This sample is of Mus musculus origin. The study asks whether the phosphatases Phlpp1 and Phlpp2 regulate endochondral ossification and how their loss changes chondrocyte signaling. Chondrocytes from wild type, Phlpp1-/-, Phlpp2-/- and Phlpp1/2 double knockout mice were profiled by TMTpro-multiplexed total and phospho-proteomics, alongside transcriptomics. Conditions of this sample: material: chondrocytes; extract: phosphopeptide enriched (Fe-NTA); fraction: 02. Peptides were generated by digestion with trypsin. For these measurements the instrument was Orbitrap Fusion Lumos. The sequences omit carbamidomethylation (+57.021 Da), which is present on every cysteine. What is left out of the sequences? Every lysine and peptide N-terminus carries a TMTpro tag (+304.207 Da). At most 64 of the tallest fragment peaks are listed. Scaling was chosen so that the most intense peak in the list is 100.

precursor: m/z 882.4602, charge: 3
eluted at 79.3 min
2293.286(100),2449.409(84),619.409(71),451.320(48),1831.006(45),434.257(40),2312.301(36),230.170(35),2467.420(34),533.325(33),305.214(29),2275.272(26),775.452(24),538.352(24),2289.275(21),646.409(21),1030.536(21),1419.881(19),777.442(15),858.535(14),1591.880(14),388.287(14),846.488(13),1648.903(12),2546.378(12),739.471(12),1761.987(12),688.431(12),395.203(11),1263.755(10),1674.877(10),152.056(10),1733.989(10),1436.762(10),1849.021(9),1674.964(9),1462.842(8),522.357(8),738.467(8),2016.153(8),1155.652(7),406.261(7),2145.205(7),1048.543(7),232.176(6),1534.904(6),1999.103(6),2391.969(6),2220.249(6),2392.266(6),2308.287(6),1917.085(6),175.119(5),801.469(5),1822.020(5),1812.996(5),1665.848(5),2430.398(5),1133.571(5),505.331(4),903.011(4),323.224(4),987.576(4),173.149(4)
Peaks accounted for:
y1	451.320
y2	522.357
y3	619.409
b1	434.257
b2	533.325
b3	646.409
b4	775.452
b5	846.488
y4-H3PO4	688.431
y6-H3PO4	858.535
y7-H3PO4	987.576
y8-H3PO4	1419.881
y9-H3PO4	1534.904
b7-H3PO4	1030.536
b8-H3PO4	1462.842
b9-H3PO4	1591.880
b10-H3PO4	1648.903
b11-H3PO4	1761.987
a1	406.261
a2	505.331
cleaved tag	305.214
Putative peptide: EVIEAS(ph)DKEGLS(ph)PAK (confidence 0.99)
Molecular formula: C91[13C]21H190N20[15N]6O41P2 | Matched intensity: 39% | Bond coverage: 8 of 14 | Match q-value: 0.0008 | Observed mass: 2644.359 Da